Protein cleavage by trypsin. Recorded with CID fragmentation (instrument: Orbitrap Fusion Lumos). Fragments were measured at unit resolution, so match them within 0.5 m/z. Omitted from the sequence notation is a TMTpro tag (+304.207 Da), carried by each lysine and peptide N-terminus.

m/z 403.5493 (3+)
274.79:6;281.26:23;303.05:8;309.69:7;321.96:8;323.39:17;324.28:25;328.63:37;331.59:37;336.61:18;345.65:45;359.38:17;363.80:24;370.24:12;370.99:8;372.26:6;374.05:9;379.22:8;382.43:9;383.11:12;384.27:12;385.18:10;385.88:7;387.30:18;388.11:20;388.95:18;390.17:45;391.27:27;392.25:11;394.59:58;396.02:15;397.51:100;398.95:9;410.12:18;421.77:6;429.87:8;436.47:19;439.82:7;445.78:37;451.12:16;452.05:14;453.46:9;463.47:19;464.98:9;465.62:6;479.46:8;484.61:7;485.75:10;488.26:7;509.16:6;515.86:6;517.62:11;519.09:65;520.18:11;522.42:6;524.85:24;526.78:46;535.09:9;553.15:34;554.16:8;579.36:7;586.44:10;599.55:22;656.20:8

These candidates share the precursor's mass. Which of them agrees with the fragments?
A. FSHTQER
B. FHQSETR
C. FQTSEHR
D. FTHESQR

FTHESQR, choice D.

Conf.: 95%
Marked peaks: y2 303.05, y5 2+ 328.63, b3 2+ 345.65, y6 2+ 379.22, y3 390.17, p-H2O 3+ 397.51, b4 2+ 410.12, b6 2+ 517.62, y4 519.09, y4 13C 520.18, b2 553.15, b2 13C 554.16, y5 656.20